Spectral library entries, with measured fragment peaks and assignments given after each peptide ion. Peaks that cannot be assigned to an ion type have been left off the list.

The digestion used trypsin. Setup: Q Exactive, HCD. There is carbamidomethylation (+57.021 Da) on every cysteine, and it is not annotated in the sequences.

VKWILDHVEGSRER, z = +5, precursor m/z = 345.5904
158.093;80 [y1-NH3]
159.092;470 [Imm-W]
175.119;346 [y1]
201.124;101 [LD-CO internal]
209.140;134 [HV-CO internal]
228.171;121 [b2]
229.119;72 [LD internal]
237.135;75 [HV internal]
253.093;310 [DH internal]
286.151;70 [y2-H2O]
302.662;323 [y5²⁺]
315.182;81 [KW internal]
323.834;778 [y8³⁺]
358.178;108 [y6-H2O²⁺]
362.176;405 [y9³⁺]
367.183;466 [y6²⁺]
399.871;314 [y10³⁺]
414.251;127 [b3]
416.717;1000 [y7²⁺]
476.735;85 [y8-NH3²⁺]
485.247;878 [y8²⁺]
542.761;571 [y9²⁺]
587.291;101 [y5-NH3]
590.296;85 [y10-H2O²⁺]
590.795;114 [y10-NH3²⁺]
599.305;344 [y10²⁺]
604.314;104 [y5]
655.847;195 [y11²⁺]
716.334;151 [y6-NH3]
733.362;93 [y6]
815.402;76 [y7-NH3]
Assignment confidence: very high, 99%

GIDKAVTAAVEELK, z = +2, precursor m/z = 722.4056
102.055;57 [Imm-E]
129.102;1000 [y1-H2O]
130.086;114 [y1-NH3]
143.118;392 [a2]
147.113;368 [y1]
171.113;268 [b2]
244.128;754 [DK internal]
259.094;63 [EE internal]
260.197;421 [y2]
286.140;89 [b3]
315.164;195 [DKA internal]
371.227;64 [y3-H2O]
389.240;106 [y3]
414.235;405 [b4]
467.261;271 [b5-H2O]
485.270;576 [b5]
500.269;58 [y4-H2O]
518.282;212 [y4]
579.838;102 [y11²⁺]
584.339;282 [b6]
617.348;67 [y5]
637.351;240 [y12²⁺]
688.383;209 [y6]
756.424;102 [b8]
759.424;355 [y7]
827.460;215 [b9]
860.474;880 [y8]
959.541;914 [y9]
1030.581;966 [y10]
1055.574;75 [b11]
1158.663;67 [y11]
1184.613;81 [b12]
1273.686;91 [y12]
Assignment confidence: very high, 99%

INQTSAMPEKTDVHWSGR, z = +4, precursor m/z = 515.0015
158.092;98 [y1-NH3]
159.092;257 [Imm-W]
175.119;549 [y1]
319.172;301 [y3]
321.659;228 [y5²⁺]
331.140;249 [WSG internal]
355.198;214 [PEK internal]
371.194;246 [y6²⁺]
437.885;281 [y11³⁺]
505.253;799 [y4]
607.799;146 [y10²⁺]
642.307;395 [y5]
656.327;1000 [y11²⁺]
741.381;393 [y6]
757.367;225 [y13²⁺]
856.414;351 [y7]
957.454;544 [y8]
1085.548;233 [y9]
1311.645;281 [y11]
Assignment confidence: very high, 99%

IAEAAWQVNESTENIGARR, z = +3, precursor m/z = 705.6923
157.134;466 [a2]
159.092;258 [Imm-W]
171.113;116 [IG internal]
173.092;90 [AE-CO internal]
175.119;205 [y1]
183.078;36 [AE-H2O internal]
185.129;502 [b2]
201.087;239 [AE internal]
258.124;55 [AW internal]
272.124;291 [AEA internal]
314.170;198 [b3]
343.162;157 [VNE internal]
385.210;56 [b4]
442.254;97 [y4-NH3]
502.264;38 [y9²⁺]
623.811;289 [y11²⁺]
642.323;33 [b6]
673.347;387 [y12²⁺]
728.364;48 [y13-H2O²⁺]
728.861;201 [y13-NH3²⁺]
737.372;765 [y13²⁺]
830.416;1000 [y14²⁺]
857.426;60 [y15-NH3²⁺]
865.932;856 [y15²⁺]
901.451;872 [y16²⁺]
957.468;150 [y17-NH3²⁺]
965.973;977 [y17²⁺]
986.503;62 [y9-NH3]
1001.493;779 [y18²⁺]
1229.601;134 [y11-NH3]
1328.656;126 [y12-NH3]
Assignment confidence: very high, 99%